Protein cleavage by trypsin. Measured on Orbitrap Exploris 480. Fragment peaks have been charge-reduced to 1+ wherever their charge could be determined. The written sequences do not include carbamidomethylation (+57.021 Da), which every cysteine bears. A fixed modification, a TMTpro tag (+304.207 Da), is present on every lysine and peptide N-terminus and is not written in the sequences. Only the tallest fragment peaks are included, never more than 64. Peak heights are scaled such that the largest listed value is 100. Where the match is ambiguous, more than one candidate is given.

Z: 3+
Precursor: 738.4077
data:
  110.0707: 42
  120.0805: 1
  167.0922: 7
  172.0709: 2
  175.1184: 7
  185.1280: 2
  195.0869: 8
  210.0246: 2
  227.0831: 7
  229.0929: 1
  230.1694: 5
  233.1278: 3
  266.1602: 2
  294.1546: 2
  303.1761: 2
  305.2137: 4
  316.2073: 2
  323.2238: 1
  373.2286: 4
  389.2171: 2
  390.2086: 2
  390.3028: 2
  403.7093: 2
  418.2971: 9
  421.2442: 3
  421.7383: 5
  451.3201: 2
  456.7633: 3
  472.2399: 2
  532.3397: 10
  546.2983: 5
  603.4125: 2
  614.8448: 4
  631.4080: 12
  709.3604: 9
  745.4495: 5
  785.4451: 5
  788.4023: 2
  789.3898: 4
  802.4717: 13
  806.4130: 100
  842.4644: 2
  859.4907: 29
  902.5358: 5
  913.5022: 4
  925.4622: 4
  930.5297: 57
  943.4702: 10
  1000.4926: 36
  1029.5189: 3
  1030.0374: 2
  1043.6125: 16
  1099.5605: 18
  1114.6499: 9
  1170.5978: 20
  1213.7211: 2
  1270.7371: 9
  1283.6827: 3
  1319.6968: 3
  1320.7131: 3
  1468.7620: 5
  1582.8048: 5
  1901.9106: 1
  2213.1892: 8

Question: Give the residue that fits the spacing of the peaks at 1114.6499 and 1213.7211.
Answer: The interval measures 99.0712 and matches valine (V), residue mass 99.0684.

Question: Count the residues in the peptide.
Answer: Number of residues: 20.

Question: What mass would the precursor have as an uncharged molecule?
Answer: 2212.201 Da, i.e. (m/z − 1.00728) × 3.

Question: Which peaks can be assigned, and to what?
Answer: 110.07 -> H immonium, 167.09 -> internal GH-28, 172.07 -> internal NG, 175.12 -> y1, 185.13 -> internal AI, 195.09 -> internal GH, 229.09 -> internal NGG, 294.15 -> internal VGH, 303.18 -> y3, 305.21 -> tag ion, 390.21 -> y4, 390.30 -> a1, 403.71 -> y8^2, 418.30 -> b1, 472.24 -> y9^2, 532.34 -> b2, 546.30 -> y6, 603.41 -> a3, 631.41 -> b3, 709.36 -> y7, 745.45 -> b4, 785.45 -> b5-17, 788.40 -> y8-18, 789.39 -> y8-17, 802.47 -> b5, 806.41 -> y8, 842.46 -> b6-17, 859.49 -> b6, 902.54 -> a7, 913.50 -> b7-17, 925.46 -> y9-18, 930.53 -> b7, 943.47 -> y9, 1000.49 -> y10, 1043.61 -> b8, 1099.56 -> y11, 1114.65 -> b9, 1170.60 -> y12, 1213.72 -> b10, 1270.74 -> b11, 1283.68 -> y13, 1468.76 -> y16, 1582.80 -> y17

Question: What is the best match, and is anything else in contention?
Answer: LNVNGGAIAVGHPYGVSGAR
Probability: 99%
Other candidates: none found

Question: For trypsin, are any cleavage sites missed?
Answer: No missed cleavages.

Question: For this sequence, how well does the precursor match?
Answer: The theoretical value, m/z 738.4085, yields a relative error of -1.1 ppm.